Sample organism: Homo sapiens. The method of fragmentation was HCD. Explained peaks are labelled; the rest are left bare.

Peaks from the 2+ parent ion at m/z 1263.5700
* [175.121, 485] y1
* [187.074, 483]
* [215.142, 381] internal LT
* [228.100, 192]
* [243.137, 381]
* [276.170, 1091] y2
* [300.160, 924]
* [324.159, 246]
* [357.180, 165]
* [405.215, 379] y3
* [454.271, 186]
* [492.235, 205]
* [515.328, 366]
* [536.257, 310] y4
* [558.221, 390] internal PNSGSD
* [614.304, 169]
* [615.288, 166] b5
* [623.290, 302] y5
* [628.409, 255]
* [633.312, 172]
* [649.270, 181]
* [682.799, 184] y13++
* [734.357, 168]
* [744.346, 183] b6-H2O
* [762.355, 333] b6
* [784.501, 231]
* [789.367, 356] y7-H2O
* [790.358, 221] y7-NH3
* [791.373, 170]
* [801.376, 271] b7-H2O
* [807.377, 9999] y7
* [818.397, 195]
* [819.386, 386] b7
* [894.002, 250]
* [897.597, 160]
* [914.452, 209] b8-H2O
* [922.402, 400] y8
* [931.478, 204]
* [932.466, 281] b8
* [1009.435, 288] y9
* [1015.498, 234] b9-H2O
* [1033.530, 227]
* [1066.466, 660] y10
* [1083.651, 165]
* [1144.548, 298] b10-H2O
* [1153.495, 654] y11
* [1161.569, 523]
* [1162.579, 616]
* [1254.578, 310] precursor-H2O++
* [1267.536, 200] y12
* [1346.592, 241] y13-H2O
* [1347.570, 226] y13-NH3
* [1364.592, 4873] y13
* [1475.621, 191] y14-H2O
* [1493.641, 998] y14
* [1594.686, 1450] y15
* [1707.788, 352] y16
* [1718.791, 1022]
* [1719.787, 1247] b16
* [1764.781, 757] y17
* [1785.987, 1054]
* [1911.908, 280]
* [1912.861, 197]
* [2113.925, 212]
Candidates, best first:
  [+42.0106]-ELLGC[+57.0215]FGLTEPNSGSDPSSMETR	99%
PTMs: acetylation on the N-terminus and carbamidomethylation on C5 | Theoretical neutral mass: 2525.1050 Da | Precursor mass error: +8.1 ppm | Share of listed intensity explained: 75% | Bonds covered: 17 of 22 | Source protein: Glutaryl-CoA dehydrogenase, mitochondrial (GCDH, Q92947) | Taxon: Homo sapiens | Observed mass: 2525.125 Da | Order taken from the database: E1-C5, P17-S18